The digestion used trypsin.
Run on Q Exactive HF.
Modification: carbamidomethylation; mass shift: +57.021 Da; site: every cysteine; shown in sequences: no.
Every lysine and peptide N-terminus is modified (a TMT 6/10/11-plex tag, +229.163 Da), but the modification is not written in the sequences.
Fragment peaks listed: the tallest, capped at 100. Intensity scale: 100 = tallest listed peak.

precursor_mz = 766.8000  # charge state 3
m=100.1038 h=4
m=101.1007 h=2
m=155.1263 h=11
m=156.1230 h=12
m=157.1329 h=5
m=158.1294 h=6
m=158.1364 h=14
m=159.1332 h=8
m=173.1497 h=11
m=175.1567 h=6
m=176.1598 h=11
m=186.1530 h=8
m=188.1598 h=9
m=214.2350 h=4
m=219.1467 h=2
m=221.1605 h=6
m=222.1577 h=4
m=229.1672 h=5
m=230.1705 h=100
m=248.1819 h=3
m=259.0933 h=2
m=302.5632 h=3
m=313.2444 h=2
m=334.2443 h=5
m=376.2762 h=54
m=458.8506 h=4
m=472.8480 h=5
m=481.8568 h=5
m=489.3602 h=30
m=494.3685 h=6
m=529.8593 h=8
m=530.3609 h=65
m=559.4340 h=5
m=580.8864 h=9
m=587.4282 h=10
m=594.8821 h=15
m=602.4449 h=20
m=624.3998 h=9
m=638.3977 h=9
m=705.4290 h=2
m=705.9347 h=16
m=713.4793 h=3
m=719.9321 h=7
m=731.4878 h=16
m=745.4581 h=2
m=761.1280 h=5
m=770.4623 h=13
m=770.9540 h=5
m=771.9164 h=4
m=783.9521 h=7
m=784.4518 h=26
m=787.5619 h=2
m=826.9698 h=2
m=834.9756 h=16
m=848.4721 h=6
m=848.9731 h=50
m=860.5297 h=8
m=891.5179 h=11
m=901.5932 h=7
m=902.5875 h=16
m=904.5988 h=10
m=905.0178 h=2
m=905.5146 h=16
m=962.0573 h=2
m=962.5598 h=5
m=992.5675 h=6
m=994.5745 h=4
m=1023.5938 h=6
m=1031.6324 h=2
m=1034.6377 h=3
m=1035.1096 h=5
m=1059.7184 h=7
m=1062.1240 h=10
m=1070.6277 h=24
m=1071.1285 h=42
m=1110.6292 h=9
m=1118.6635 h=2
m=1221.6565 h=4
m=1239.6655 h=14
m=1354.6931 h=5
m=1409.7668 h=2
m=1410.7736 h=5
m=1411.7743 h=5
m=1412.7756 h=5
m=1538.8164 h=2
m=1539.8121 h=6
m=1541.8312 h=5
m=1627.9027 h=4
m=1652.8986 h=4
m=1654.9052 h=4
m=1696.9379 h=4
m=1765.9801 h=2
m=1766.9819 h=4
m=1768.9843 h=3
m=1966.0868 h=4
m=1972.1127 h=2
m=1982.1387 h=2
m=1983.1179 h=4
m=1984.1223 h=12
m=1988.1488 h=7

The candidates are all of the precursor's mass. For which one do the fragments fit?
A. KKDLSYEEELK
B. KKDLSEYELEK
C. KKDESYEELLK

C, sequence KKDESYEELLK. Ion types: b and y; matched: 10 for A, 8 for B and 21 for C.

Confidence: 0.99
Fragment ions: 376.2762 = y1, 489.3602 = y2, 602.4449 = y3, 731.4878 = y4, 860.5297 = y5, 1023.5938 = y6, 1110.6292 = y7, 1239.6655 = y8, 1354.6931 = y9, 587.4282 = b1, 472.8480 = b2^2, 1059.7184 = b3, 530.3609 = b3^2, 594.8821 = b4^2, 638.3977 = b5^2, 719.9321 = b6^2, 784.4518 = b7^2, 1696.9379 = b8, 848.9731 = b8^2, 905.5146 = b9^2, 962.0573 = b10^2, 713.4793 = y4-H2O, 1221.6565 = y8-H2O, 559.4340 = a1, 761.1280 = p-NH3^3, 230.1705 = tag ion